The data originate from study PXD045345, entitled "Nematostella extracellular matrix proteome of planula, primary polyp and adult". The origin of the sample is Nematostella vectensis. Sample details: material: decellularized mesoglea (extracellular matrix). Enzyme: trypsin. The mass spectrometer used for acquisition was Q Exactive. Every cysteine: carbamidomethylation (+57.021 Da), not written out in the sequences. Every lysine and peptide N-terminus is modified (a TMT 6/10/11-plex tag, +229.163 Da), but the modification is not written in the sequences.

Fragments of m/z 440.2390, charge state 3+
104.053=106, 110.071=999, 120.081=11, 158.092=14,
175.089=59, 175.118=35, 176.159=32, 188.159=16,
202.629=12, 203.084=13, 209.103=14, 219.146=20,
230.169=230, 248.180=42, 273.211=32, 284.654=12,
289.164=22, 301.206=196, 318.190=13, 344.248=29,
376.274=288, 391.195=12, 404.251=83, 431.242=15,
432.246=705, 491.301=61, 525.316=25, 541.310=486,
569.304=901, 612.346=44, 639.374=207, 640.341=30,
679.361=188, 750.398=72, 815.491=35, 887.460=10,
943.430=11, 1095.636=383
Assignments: M immonium = 104.053 | H immonium = 110.071 | int AM-CO = 175.089 | int AM = 203.084 | int HA = 209.103 | tag ion = 230.169 | a1 = 273.211 | b1 = 301.206 | y1 = 376.274 | a2 = 404.251 | b2 = 432.246 | y2 = 491.301 | a3 = 541.310 | b3 = 569.304 | a4 = 612.346 | b4 = 640.341 | y4 = 679.361 | y5 = 750.398 | y6 = 887.460 | b7 = 943.430
Best candidate: AMHAMGDK 99%
PTMs: only the fixed ones
Explained intensity: 83%
Backbone bonds with an ion: 6 of 7
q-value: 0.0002
From protein: Propionyl-CoA carboxylase alpha chain, mitochondrial (NEMVEDRAFT_v1g171935, A7SLP5)
Protein positions: 156-163
Species: Nematostella vectensis
Observed mass: 1317.695 Da